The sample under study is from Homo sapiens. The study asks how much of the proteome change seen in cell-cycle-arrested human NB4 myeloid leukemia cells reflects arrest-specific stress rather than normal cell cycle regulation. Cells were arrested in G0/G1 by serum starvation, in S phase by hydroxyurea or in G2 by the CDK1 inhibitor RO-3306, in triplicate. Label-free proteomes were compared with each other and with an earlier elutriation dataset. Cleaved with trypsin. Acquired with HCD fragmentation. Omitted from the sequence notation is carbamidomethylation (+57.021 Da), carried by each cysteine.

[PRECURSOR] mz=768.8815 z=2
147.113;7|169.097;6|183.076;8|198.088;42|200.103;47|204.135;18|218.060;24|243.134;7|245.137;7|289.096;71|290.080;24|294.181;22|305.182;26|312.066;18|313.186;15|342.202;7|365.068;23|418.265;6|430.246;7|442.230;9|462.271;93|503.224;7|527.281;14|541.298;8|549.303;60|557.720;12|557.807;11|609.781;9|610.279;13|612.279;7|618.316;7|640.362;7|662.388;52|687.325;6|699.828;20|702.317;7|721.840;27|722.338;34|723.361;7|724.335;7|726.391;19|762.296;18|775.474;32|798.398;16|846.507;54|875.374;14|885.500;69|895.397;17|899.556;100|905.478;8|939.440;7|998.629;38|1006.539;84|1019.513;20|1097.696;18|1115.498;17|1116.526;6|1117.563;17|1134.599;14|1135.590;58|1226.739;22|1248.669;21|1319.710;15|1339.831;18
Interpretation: GCALQ(deam)CAILSPAFK
P(correct): 0.99
PTMs: deamidation on Q5; Elemental formula: C67H109N17O20S2; Precursor mass error: +0.5 ppm; Bond coverage: 11 of 13; Neutral mass: 1535.748 Da
Fragment assignments: 147.113 (y_1), 169.097 (internal PA), 218.060 (b_2), 243.134 (internal LQ(deam)), 289.096 (b_3), 290.080 (internal Q(deam)C), 294.181 (y_2), 462.271 (y_4), 549.303 (y_5), 662.388 (y_6), 762.296 (b_7), 775.474 (y_7), 846.507 (y_8), 875.374 (b_8), 1006.539 (y_9), 1117.563 (y_10-H2O), 1135.590 (y_10), 1248.669 (y_11), 1319.710 (y_12)